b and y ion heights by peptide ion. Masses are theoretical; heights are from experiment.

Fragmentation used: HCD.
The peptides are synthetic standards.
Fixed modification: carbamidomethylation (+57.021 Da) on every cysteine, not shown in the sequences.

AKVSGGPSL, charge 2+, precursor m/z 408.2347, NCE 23
* 132.102|710 [y1]
* 200.139|440 [b2]
* 219.134|210 [y2]
* 299.171|90 [b7(2+)]
* 299.208|170 [b3]
* 316.187|320 [y3]
* 342.687|170 [b8(2+)]
* 373.208|120 [y4]
* 386.240|200 [b4]
* 430.230|210 [y5]
* 443.261|80 [b5]
* 500.283|620 [b6]
* 517.262|200 [y6]
* 597.336|120 [b7]
* 616.330|330 [y7]
* 684.367|1000 [b8]
* 744.425|80 [y8]

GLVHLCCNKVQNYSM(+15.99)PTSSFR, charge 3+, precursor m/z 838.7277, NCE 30
* 171.113|150 [b2]
* 175.119|60 [y1]
* 270.181|80 [b3]
* 347.680|40 [y6(2+)]
* 407.240|410 [b4]
* 409.219|70 [y3]
* 496.251|70 [y4]
* 520.324|310 [b5]
* 591.300|230 [b10(2+)]
* 597.299|140 [y5]
* 655.329|220 [b11(2+)]
* 680.355|190 [b6]
* 694.352|1000 [y6]
* 837.398|50 [b14(2+)]
* 840.385|50 [b7]
* 841.387|180 [y7]
* 917.914|40 [y15(2+)]
* 928.419|420 [y8]
* 954.428|170 [b8]
* 997.930|240 [y16(2+)]
* 1054.472|250 [y17(2+)]
* 1082.523|130 [b9]
* 1091.483|340 [y9]
* 1123.001|130 [y18(2+)]
* 1205.526|160 [y10]
* 1333.584|230 [y11]
* 1432.653|60 [y12]

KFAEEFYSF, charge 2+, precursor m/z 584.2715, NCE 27
* 166.086|900 [y1]
* 253.118|1000 [y2]
* 276.171|20 [b2]
* 347.208|40 [b3]
* 416.182|70 [y3]
* 476.250|60 [b4]
* 501.732|90 [b8(2+)]
* 563.250|20 [y4]
* 605.293|170 [b5]
* 752.361|590 [b6]
* 915.425|750 [b7]
* 1002.457|460 [b8]

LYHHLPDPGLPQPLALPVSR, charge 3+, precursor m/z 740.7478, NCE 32
* 175.119|20 [y1]
* 414.214|40 [b3]
* 426.769|110 [y8(2+)]
* 438.722|30 [b7(2+)]
* 458.272|130 [y4]
* 515.759|130 [b9(2+)]
* 539.324|80 [y10(2+)]
* 551.273|100 [b4]
* 571.356|60 [y5]
* 572.301|70 [b10(2+)]
* 620.827|20 [b11(2+)]
* 642.393|150 [y6]
* 664.357|300 [b5]
* 672.904|20 [y13(2+)]
* 684.857|20 [b12(2+)]
* 755.477|60 [y7]
* 852.530|1000 [y8]
* 876.436|130 [b7]
* 980.589|50 [y9]
* 1030.510|90 [b9]
* 1077.641|210 [y10]
* 1143.595|220 [b10]
* 1368.706|20 [b12]

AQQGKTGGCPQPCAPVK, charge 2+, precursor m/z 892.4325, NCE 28
* 200.103|230 [b2]
* 343.234|660 [y3]
* 414.271|190 [y4]
* 513.278|160 [b5]
* 614.326|290 [b6]
* 671.354|1000 [y6]
* 700.345|140 [y13(2+)]
* 728.855|200 [y14(2+)]
* 792.885|640 [y15(2+)]
* 888.399|310 [b9]
* 896.466|530 [y8]
* 1056.496|170 [y9]
* 1113.518|610 [y10]
* 1170.539|520 [y11]
* 1271.587|930 [y12]
* 1441.631|300 [b14]
* 1456.703|350 [y14]
* 1584.762|150 [y15]

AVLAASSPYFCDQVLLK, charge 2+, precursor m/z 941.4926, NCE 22
* 147.113|70 [y1]
* 171.113|60 [b2]
* 260.197|80 [y2]
* 284.197|150 [b3]
* 355.234|210 [b4]
* 373.281|100 [y3]
* 426.271|240 [b5]
* 472.349|20 [y4]
* 513.303|150 [b6]
* 600.335|140 [b7]
* 641.829|50 [y10(2+)]
* 685.345|40 [y11(2+)]
* 715.435|30 [y6]
* 728.861|20 [y12(2+)]
* 764.379|30 [y13(2+)]
* 799.898|80 [y14(2+)]
* 856.440|180 [y15(2+)]
* 860.451|20 [b9]
* 875.466|100 [y7]
* 1007.520|20 [b10]
* 1022.534|50 [y8]
* 1185.597|40 [y9]
* 1282.650|1000 [y10]
* 1369.682|270 [y11]
* 1456.714|320 [y12]
* 1509.704|50 [b14]
* 1527.751|170 [y13]
* 1598.788|60 [y14]
* 1622.788|30 [b15]

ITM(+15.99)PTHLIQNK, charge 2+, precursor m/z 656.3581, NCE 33
* 147.113|270 [y1]
* 215.139|170 [b2]
* 261.156|300 [y2]
* 376.724|60 [y6(2+)]
* 389.214|120 [y3]
* 427.248|40 [y7(2+)]
* 475.775|250 [y8(2+)]
* 502.298|200 [y4]
* 549.292|130 [y9(2+)]
* 599.816|160 [y10(2+)]
* 615.382|190 [y5]
* 697.334|60 [b6]
* 752.441|230 [y6]
* 810.418|130 [b7]
* 853.489|130 [y7]
* 923.502|40 [b8]
* 950.542|1000 [y8]
* 1097.577|90 [y9]

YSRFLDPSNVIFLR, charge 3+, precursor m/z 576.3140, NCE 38
* 175.119|280 [y1]
* 251.103|20 [b2]
* 288.203|90 [y2]
* 391.695|40 [b6(2+)]
* 407.204|90 [b3]
* 435.271|530 [y3]
* 440.222|20 [b7(2+)]
* 483.738|10 [b8(2+)]
* 540.759|20 [b9(2+)]
* 548.355|800 [y4]
* 554.272|50 [b4]
* 590.293|20 [b10(2+)]
* 647.424|260 [y5]
* 667.356|120 [b5]
* 761.467|290 [y6]
* 782.383|1000 [b6]
* 848.499|120 [y7]
* 879.436|10 [b7]
* 945.552|60 [y8]
* 966.468|70 [b8]
* 1080.511|160 [b9]
* 1179.579|20 [b10]